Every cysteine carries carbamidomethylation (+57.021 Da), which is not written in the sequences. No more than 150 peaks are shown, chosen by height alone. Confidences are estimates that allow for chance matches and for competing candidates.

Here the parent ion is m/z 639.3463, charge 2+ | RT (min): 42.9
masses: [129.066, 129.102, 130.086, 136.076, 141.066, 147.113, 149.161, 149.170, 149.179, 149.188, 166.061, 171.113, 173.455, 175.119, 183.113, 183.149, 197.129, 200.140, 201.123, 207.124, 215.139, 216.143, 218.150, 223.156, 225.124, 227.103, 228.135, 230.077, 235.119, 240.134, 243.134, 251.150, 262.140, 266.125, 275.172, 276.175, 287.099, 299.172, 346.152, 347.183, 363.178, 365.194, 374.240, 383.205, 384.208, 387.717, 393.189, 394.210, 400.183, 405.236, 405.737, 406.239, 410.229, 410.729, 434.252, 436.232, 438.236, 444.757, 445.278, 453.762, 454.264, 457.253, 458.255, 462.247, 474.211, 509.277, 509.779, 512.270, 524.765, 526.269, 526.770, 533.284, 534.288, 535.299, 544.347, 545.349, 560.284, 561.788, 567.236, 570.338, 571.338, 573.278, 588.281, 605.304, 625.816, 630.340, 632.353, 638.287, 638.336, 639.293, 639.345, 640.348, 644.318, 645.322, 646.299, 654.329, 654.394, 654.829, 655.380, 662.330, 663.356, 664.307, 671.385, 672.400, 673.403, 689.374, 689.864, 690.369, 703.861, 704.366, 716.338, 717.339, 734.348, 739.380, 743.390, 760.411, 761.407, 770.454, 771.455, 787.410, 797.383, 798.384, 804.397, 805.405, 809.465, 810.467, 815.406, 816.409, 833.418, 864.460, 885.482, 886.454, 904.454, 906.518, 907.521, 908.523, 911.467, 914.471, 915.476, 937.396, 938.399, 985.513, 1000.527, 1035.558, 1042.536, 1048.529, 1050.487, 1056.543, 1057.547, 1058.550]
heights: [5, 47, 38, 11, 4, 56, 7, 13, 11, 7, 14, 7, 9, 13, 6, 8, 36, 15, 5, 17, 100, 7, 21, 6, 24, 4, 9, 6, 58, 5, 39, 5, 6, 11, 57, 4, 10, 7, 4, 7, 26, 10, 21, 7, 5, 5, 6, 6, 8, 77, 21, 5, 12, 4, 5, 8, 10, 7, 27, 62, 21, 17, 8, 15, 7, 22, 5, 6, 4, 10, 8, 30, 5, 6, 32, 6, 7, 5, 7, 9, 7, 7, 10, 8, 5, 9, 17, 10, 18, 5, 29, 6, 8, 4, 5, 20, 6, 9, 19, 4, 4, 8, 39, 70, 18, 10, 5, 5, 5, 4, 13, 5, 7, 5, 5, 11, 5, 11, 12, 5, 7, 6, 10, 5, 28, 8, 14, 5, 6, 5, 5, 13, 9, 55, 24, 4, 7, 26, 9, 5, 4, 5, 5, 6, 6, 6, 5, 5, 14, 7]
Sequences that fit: {"ELEPHQVAVGAK": 0.99}
Calculated mass: 1276.6776 Da | Share of listed intensity explained: 63% | Bond coverage: 10 of 11 | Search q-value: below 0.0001 | Species: Fusobacterium nucleatum | Precursor neutral mass: 1276.678 Da
Assignments: a2 at 215.139, y8^2 at 405.236, y7 at 672.400, y9^2 at 453.762, internal-PH at 235.119, y3 at 275.172, y1 at 147.113, y9 at 906.518, y1-H2O at 129.102, b2 at 243.134, y1-NH3 at 130.086, y6 at 544.347, internal-PHQVA at 533.284, p^2 at 639.345, y8 at 809.465, y5 at 445.278, internal-PHQ at 363.178, b2-H2O at 225.124, y9 iso1 at 907.521, y10-H2O^2 at 509.277, y9^2 iso1 at 454.264, y8^2 iso1 at 405.737, y4 at 374.240, y2 at 218.150, y7-NH3 at 655.380, y7 iso1 at 673.403, internal-PHQVAV at 632.353, internal-PH-CO at 207.124, internal-PHQV at 462.247, y2-H2O at 200.140, b7-H2O at 815.406, b6-H2O at 716.338, internal-HQ at 266.125, b5-H2O at 588.281, internal-HQV at 365.194, p-H2O^2 at 630.340, b8 at 904.454, internal-QV at 228.135, y8 iso1 at 810.467, internal-HQVA at 436.232, internal-QVA at 299.172, b6 at 734.348, internal-VA at 171.113, a2 iso1 at 216.143, b7 at 833.418, y10 at 1035.558, y6 iso1 at 545.349, b10-H2O at 1042.536, b7-H2O iso1 at 816.409, internal-PHQVA iso1 at 534.288, y2-NH3 at 201.123, internal-GA at 129.066, y8^2 iso2 at 406.239, b6-H2O iso1 at 717.339, b9-H2O at 985.513, y10-H2O^2 iso1 at 509.779, internal-EP at 227.103, y3 iso1 at 276.175, y9 iso2 at 908.523

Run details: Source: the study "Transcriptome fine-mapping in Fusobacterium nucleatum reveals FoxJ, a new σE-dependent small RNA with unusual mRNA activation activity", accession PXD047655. The sample was prepared from Fusobacterium nucleatum subsp. nucleatum ATCC 23726. Conditions of this sample: strain: ATCC 23726; material: cells; genome: NZ_CP028109.1. Peptides were generated by digestion with trypsin. Instrument: Orbitrap Fusion; fragmentation: HCD.